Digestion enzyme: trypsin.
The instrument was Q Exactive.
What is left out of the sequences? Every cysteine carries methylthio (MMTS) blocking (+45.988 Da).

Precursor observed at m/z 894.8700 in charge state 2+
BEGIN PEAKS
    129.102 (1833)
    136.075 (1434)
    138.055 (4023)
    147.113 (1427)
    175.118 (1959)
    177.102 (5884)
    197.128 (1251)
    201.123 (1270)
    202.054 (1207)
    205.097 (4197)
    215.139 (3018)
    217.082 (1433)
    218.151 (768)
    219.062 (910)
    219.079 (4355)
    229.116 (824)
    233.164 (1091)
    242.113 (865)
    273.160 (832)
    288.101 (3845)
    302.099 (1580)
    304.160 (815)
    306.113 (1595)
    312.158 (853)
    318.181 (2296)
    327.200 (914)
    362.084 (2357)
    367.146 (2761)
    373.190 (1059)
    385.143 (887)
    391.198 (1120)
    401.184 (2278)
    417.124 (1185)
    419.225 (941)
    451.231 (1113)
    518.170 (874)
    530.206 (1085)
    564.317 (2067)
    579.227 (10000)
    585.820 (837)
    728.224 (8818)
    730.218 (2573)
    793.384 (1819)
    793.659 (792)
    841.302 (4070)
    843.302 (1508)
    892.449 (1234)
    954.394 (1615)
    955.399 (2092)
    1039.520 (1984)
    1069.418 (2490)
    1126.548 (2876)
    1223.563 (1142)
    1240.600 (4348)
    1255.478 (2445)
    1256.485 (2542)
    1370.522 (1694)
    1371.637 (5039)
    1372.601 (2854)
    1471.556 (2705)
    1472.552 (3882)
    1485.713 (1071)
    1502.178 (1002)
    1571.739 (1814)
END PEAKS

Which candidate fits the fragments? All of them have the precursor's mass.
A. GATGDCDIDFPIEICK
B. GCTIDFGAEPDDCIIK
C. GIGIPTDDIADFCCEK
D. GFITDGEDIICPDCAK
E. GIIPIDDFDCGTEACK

(D)
Number of matched b and y ions: 1 for A, 1 for B, 1 for C, 14 for D and 2 for E.

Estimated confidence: 0.99
Assigned peaks:
mz,ion
147.113,y_1
218.151,y_2
367.146,y_3
579.227,y_5
728.224,y_6
841.302,y_7
954.394,y_8
1069.418,y_9
1255.478,y_11
1370.522,y_12
1471.556,y_13
205.097,b_2
318.181,b_3
419.225,b_4
129.102,y_1-H2O
201.123,y_2-NH3
177.102,a_2
302.099,internal DGE
362.084,internal CPD
417.124,internal DGED
1256.485,y_11 iso1
1472.552,y_13 iso1